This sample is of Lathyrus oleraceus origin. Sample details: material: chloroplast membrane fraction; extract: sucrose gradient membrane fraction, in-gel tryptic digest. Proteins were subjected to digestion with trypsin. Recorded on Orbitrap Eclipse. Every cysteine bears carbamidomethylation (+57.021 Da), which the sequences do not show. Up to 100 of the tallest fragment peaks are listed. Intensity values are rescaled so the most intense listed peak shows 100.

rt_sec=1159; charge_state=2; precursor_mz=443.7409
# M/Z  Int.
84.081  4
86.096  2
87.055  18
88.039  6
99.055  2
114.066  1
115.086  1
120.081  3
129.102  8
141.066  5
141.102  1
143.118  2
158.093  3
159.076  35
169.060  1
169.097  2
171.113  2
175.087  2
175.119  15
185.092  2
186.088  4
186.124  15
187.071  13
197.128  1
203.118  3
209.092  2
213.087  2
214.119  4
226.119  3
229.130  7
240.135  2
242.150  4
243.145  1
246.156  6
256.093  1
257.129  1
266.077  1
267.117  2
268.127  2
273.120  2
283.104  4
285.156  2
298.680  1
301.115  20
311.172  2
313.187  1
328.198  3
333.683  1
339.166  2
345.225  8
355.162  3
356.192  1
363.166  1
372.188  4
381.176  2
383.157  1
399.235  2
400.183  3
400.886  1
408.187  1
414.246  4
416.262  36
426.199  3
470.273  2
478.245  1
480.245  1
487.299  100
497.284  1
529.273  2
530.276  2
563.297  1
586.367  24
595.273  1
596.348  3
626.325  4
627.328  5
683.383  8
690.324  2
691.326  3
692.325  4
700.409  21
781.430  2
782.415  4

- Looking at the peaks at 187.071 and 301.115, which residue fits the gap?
  Subtraction gives 114.044, which matches the residue mass of asparagine (N) (114.043).

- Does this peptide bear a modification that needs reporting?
  None.

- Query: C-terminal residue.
  Arginine [R].

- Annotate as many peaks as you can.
  175.119 -> y1 +R, 246.156 -> y2 +A, 345.225 -> y3 +V, 416.262 -> y4 +A, 487.299 -> y5 +A, 586.367 -> y6 +V, 700.409 -> y7 +N, 187.071 -> b2 +DA, 301.115 -> b3 +N, 400.183 -> b4 +V, 158.093 -> y1-NH3, 229.130 -> y2-NH3, 328.198 -> y3-NH3, 399.235 -> y4-NH3, 470.273 -> y5-NH3, 683.383 -> y7-NH3, 169.060 -> b2-H2O, 283.104 -> b3-H2O, 383.157 -> b4-NH3, 88.039 -> a1, 159.076 -> a2, 273.120 -> a3, 372.188 -> a4, 143.118 -> internal VA-CO, 171.113 -> internal VA, 186.088 -> internal AN, 186.124 -> internal NV-CO, 214.119 -> internal NV, 242.150 -> internal VAA, 285.156 -> internal ANV, 313.187 -> internal AAVA, 356.192 -> internal ANVA, 87.055 -> N immonium

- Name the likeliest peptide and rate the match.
  #1 DANVAAVAR	very strong

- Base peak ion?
  The m/z 487.299 peak is y5, meaning the last 5 residues (AAVAR), charge 1+.

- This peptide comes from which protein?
  Rho termination factor-like N-terminal domain-containing protein (KIW84_061499, A0A9D5A4I8, Pisum sativum), residues 229 to 237 (other genes whose proteins hold it: 1).

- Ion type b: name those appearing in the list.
  b2, b3 and b4.